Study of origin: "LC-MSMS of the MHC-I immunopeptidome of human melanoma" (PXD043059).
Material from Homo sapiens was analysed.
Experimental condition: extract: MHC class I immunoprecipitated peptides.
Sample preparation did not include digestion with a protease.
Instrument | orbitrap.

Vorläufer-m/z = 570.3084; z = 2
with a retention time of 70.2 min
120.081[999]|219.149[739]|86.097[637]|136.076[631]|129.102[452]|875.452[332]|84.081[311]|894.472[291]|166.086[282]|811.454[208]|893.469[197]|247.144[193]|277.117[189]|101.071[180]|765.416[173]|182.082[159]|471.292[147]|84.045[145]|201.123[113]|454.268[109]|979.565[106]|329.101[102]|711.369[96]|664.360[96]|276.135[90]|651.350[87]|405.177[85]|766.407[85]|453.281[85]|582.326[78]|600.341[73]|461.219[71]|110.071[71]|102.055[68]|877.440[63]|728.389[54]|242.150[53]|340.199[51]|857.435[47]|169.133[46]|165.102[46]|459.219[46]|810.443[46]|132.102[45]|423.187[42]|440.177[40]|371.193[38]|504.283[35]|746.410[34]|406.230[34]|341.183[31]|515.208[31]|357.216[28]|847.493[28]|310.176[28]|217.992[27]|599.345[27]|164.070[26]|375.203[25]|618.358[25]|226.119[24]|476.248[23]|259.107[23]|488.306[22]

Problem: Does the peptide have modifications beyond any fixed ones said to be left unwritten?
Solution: Negative.

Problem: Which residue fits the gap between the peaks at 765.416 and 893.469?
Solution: The step is 128.053; glutamine (Q) has residue mass 128.059 and matches it.

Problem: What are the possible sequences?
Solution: VFQTKIQEF
Confidence in the match: near certain, 99%
Lower-ranked matches: none close

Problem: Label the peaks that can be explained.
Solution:
immonium F: 120.08
a2: 219.15
immonium L/I: 86.10
y7-H2O: 875.45
immonium K-NH3: 84.08
y1: 166.09
y7: 893.47
b2: 247.14
y2-H2O: 277.12
immonium Q: 101.07
y6: 765.42
QTKI internal: 471.29
immonium E-H2O: 84.05
y5: 664.36
FQ internal: 276.14
y3-H2O: 405.18
immonium E: 102.06
IQ internal: 242.15
b4-NH3: 459.22
y3: 423.19
IQE internal: 371.19
b3: 375.20
b4: 476.25

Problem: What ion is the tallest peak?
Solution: For m/z 120.081, the assignment is immonium F: the immonium ion of phenylalanine.